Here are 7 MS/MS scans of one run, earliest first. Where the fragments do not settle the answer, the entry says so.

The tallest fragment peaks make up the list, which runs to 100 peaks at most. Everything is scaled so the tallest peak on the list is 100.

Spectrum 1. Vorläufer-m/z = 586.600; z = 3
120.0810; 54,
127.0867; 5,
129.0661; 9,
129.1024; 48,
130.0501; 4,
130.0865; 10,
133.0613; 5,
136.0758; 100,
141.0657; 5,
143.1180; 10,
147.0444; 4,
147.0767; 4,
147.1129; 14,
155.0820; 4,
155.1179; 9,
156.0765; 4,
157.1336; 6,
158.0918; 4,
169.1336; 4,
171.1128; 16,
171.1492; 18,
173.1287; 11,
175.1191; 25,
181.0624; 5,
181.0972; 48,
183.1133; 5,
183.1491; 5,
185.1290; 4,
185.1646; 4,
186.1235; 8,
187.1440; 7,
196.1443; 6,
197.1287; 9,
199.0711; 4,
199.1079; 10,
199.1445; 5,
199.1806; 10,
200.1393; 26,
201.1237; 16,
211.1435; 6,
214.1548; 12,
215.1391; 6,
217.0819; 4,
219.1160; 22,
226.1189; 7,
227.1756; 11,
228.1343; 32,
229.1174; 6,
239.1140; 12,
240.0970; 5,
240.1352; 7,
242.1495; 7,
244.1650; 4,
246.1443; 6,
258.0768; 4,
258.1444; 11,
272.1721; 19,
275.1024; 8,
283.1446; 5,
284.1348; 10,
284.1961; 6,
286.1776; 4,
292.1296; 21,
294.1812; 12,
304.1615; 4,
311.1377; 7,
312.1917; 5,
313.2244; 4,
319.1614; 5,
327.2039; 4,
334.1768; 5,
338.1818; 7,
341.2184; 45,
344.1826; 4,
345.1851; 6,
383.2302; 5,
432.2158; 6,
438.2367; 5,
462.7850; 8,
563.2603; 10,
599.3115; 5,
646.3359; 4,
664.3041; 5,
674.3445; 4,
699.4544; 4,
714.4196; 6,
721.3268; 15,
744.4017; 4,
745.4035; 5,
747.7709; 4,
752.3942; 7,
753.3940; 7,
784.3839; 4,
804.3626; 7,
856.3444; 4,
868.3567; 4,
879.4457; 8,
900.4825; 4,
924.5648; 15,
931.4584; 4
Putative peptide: YQPTLATDM[+15.9949]GTMQER
Match confidence: very high, 98%
PTMs: oxidation on M9 | Intensity explained: 20% | Protein's organism: Mus musculus | Precursor neutral mass: 1756.778 Da | Specificity: one end was not made by the enzyme | Stretches of unproven order: Y1-Q2, P3-A6, T7-D8
What each peak is: 175.1191 = y1; 304.1615 = y2; 432.2158 = y3; 563.2603 = y4; 664.3041 = y5; 721.3268 = y6; 868.3567 = y7; 292.1296 = b2; 674.3445 = b6; 158.0918 = y1-NH3; 804.3626 = y7-CH4SO; 275.1024 = b2-NH3; 136.0758 = imm. Y

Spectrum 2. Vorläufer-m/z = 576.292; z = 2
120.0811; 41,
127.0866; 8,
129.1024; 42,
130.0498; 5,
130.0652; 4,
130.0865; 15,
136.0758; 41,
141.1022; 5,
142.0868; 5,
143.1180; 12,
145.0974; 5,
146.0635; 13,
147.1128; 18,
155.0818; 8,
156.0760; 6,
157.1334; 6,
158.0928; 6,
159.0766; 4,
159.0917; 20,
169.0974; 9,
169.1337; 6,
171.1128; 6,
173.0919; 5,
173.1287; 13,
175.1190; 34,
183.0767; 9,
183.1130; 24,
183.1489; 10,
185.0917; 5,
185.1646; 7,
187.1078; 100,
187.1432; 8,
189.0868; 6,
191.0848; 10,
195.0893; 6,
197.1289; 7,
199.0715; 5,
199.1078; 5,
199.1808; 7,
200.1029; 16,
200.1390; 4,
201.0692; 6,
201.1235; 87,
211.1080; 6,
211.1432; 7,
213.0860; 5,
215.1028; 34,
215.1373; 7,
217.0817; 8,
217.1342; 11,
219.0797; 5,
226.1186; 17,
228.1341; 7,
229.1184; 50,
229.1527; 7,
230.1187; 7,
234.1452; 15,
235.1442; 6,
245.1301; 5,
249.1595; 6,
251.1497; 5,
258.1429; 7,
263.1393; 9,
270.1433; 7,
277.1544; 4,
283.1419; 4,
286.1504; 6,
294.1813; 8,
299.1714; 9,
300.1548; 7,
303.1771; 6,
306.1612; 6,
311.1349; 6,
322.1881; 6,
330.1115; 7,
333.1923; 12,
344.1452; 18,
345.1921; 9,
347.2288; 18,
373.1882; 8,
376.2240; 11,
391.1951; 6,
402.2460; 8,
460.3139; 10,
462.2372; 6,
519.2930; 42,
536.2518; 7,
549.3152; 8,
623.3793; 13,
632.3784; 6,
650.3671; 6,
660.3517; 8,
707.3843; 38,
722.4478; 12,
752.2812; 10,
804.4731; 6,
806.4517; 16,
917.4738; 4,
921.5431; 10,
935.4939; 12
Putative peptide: MSETALPGAFK
Match confidence: high, 90%
PTMs: none | Intensity explained: 16% | Protein's organism: Mus musculus | Precursor neutral mass: 1150.569 Da | Specificity: one end was not made by the enzyme | Stretches of unproven order: M1-S2, E3-A5, P7-A9
What each peak is: 147.1128 = y1; 294.1813 = y2; 519.2930 = y5; 632.3784 = y6; 219.0797 = b2; 129.1024 = y1-H2O; 130.0865 = y1-NH3; 277.1544 = y2-NH3; 201.0692 = b2-H2O; 330.1115 = b3-H2O; 191.0848 = a2; 120.0811 = imm. F

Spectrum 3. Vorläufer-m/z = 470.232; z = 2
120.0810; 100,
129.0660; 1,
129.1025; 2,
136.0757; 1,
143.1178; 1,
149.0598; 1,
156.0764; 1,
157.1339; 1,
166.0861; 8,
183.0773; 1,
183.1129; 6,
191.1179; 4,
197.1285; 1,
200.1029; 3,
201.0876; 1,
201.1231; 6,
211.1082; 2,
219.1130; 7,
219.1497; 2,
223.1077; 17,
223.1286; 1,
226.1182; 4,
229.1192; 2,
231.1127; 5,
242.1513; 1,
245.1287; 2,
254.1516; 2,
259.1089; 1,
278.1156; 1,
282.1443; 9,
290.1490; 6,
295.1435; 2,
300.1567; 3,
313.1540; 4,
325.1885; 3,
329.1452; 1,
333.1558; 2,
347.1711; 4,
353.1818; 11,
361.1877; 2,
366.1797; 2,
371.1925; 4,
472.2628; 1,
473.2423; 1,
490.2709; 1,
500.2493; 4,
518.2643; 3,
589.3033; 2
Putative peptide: EVAAFAQFG
Match confidence: very high, 99%
PTMs: none | Intensity explained: 76% | Precursor neutral mass: 938.449 Da | Specificity: one end was not made by the enzyme | Stretches of unproven order: E1-V2, F8-G9
What each peak is: 223.1077 = y2; 229.1192 = b2; 300.1567 = b3; 371.1925 = b4; 518.2643 = b5; 589.3033 = b6; 333.1558 = y3-H2O; 211.1082 = b2-H2O; 282.1443 = b3-H2O; 353.1818 = b4-H2O; 500.2493 = b5-H2O; 201.1231 = a2; 490.2709 = a5; 191.1179 = internal AF-CO; 200.1029 = internal AQ; 219.1130 = internal AF; 242.1513 = internal VAA; 290.1490 = internal AAF; 347.1711 = internal FAQ; 361.1877 = internal AAFA; 120.0810 = imm. F

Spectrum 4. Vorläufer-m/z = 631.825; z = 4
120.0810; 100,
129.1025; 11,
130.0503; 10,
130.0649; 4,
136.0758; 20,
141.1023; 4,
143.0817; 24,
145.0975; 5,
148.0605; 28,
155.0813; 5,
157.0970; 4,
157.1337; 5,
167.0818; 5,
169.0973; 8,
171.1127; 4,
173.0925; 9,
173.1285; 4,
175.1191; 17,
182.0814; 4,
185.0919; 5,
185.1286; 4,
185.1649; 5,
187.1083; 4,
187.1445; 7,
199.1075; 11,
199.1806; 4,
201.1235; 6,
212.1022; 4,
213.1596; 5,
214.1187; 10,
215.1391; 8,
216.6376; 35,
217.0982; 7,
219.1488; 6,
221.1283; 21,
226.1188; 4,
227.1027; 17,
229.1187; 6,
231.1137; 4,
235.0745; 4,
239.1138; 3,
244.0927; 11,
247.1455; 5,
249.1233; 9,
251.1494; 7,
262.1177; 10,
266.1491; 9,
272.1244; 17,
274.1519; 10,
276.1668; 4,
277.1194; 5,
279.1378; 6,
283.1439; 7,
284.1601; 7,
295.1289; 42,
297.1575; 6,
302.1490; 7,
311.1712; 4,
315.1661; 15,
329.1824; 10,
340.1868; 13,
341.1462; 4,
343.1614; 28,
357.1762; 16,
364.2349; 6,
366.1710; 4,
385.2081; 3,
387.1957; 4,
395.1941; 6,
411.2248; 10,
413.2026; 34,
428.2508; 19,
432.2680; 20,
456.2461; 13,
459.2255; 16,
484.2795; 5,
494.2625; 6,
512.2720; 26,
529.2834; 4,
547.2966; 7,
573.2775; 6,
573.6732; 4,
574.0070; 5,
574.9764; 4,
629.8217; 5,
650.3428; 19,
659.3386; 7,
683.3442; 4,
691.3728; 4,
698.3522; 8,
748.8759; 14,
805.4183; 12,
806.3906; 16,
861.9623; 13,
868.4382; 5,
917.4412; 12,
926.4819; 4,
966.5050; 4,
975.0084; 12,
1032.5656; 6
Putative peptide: AAATFNPELITHILDGSPEN[+0.9840]TRR
Match confidence: very high, 99%
PTMs: deamidation on N20 | Intensity explained: 39% | Precursor neutral mass: 2523.271 Da | Stretches of unproven order: F5-N6, L14-D15, G16-S17, T21-R22
What each peak is: 175.1191 = y1; 432.2680 = y3; 216.6376 = y3++; 547.2966 = y4; 274.1519 = y4++; 226.1188 = y5+++; 387.1957 = y6++; 917.4412 = y8; 459.2255 = y8++; 573.2775 = y10++; 629.8217 = y11++; 698.3522 = y12++; 748.8759 = y13++; 805.4183 = y14++; 861.9623 = y15++; 574.9764 = y15+++; 926.4819 = y16++; 975.0084 = y17++; 650.3428 = y17+++; 143.0817 = b2; 214.1187 = b3; 315.1661 = b4; 529.2834 = y4-H2O; 297.1575 = b4-H2O; 340.1868 = internal PEL; 341.1462 = internal NPE; 364.2349 = internal HIL; 691.3728 = internal PELITH; 120.0810 = imm. F

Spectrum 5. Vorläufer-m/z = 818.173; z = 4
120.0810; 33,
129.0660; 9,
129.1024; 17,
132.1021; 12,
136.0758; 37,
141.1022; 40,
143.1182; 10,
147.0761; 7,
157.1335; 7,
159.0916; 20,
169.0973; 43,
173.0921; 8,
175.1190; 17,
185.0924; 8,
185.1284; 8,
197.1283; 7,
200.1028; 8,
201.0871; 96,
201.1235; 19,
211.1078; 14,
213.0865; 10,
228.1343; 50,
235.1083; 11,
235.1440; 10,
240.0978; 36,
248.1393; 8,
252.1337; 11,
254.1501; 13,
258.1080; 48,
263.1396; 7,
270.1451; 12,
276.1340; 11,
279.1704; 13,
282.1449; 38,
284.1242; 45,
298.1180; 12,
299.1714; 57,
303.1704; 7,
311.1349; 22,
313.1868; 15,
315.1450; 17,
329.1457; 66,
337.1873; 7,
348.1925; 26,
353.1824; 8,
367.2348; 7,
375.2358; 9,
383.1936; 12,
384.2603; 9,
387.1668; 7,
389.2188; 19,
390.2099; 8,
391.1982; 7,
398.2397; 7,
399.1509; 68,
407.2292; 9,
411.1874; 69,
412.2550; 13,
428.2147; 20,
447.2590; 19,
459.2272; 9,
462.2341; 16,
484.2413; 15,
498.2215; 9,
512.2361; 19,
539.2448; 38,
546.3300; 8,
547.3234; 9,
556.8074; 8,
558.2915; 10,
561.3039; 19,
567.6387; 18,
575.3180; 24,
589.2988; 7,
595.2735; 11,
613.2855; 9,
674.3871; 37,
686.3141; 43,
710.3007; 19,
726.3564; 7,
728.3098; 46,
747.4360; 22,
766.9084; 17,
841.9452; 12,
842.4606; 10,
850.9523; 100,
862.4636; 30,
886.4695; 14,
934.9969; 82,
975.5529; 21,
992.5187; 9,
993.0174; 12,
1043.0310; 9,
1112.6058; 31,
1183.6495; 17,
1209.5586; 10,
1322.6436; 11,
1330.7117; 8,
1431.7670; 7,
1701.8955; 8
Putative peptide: VQAIYVPADDLTDPAPATTFAHLDATTVLSR
Match confidence: very high, 99%
PTMs: none | Intensity explained: 50% | Protein's organism: Mus musculus | Precursor neutral mass: 3268.663 Da | Specificity: one end was not made by the enzyme | Stretches of unproven order: V1-Q2, P7-L11, P16-A17, A25-V28, L29-S30
What each peak is: 175.1190 = y1; 375.2358 = y3; 747.4360 = y7; 862.4636 = y8; 975.5529 = y9; 1112.6058 = y10; 556.8074 = y10++; 1183.6495 = y11; 1330.7117 = y12; 1431.7670 = y13; 766.9084 = y14++; 850.9523 = y16++; 567.6387 = y16+++; 886.4695 = y17++; 934.9969 = y18++; 992.5187 = y19++; 1043.0310 = y20++; 228.1343 = b2; 299.1714 = b3; 412.2550 = b4; 575.3180 = b5; 674.3871 = b6; 279.1704 = y5-H2O++; 841.9452 = y16-H2O++; 211.1078 = b2-NH3; 282.1449 = b3-NH3; 558.2915 = b5-NH3; 384.2603 = a4; 547.3234 = a5; 252.1337 = internal PAT-H2O; 270.1451 = internal PAT; 284.1242 = internal PAD; 313.1868 = internal QAI; 337.1873 = internal PAPA; 348.1925 = internal AIY; 383.1936 = internal VPAD; 399.1509 = internal PADD; 447.2590 = internal AIYV; 512.2361 = internal PADDL; 589.2988 = internal PATTFA; 613.2855 = internal PADDLT; 120.0810 = imm. F; 136.0758 = imm. Y; 993.0174 = y19++ iso1

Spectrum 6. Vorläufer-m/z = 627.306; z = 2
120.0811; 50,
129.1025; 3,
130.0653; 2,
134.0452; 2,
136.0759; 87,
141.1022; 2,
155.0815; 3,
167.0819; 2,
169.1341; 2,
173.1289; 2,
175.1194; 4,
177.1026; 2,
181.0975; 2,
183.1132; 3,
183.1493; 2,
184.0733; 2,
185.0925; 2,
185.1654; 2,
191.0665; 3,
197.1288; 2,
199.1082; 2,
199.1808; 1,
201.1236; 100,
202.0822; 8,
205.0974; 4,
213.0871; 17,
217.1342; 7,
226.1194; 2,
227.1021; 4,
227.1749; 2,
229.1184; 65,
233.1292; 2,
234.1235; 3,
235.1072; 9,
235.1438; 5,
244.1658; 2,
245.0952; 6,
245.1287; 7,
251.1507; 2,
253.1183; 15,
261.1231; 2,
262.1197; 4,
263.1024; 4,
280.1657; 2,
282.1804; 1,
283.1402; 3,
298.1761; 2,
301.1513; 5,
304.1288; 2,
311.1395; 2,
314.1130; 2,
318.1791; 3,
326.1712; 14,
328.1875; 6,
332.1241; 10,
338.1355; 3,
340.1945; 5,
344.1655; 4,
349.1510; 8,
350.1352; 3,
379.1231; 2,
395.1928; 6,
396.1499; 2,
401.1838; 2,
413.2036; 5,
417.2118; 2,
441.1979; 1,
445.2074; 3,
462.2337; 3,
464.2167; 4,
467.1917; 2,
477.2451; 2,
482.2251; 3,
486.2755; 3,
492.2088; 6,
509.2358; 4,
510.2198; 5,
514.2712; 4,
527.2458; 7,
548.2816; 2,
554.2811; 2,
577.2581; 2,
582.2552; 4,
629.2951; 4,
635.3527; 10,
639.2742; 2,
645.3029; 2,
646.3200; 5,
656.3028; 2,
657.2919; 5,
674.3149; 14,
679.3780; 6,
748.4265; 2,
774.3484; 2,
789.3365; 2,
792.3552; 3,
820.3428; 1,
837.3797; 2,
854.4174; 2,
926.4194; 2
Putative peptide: unassigned
Precursor neutral mass: 1252.597 Da

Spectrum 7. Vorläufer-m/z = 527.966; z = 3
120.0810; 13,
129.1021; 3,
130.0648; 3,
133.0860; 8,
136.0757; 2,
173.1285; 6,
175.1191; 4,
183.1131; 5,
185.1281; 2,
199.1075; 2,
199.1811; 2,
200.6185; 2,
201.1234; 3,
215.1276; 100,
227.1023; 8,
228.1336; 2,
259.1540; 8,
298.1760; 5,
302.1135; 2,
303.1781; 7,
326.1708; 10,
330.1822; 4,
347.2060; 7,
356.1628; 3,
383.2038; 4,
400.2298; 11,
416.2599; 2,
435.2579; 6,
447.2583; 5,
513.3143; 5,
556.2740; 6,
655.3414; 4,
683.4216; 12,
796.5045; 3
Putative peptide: [+26.0157]-VGFPEVMLGILPGAR
Match confidence: high, 90%
PTMs: an acetaldehyde adduct on the N-terminus | Intensity explained: 33% | Protein's organism: Mus musculus | Precursor neutral mass: 1580.876 Da | Stretches of unproven order: V1-G2, P4-E5, G9-I10, G13-A14
What each peak is: 175.1191 = y1; 303.1781 = y3; 400.2298 = y4; 200.6185 = y4++; 513.3143 = y5; 683.4216 = y7; 796.5045 = y8; 183.1131 = b2; 330.1822 = b3; 556.2740 = b5; 655.3414 = b6; 383.2038 = y4-NH3; 326.1708 = internal PEV; 120.0810 = imm. F

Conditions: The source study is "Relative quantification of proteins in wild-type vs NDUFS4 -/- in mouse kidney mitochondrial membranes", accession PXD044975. The sample under study is from Mus musculus. The sample: material: kidney mitochondrial membranes; genotype: wild type; health: healthy; time: age 4-5 weeks. Digestion enzyme: trypsin. Instrument = Q Exactive HF; fragmentation = HCD.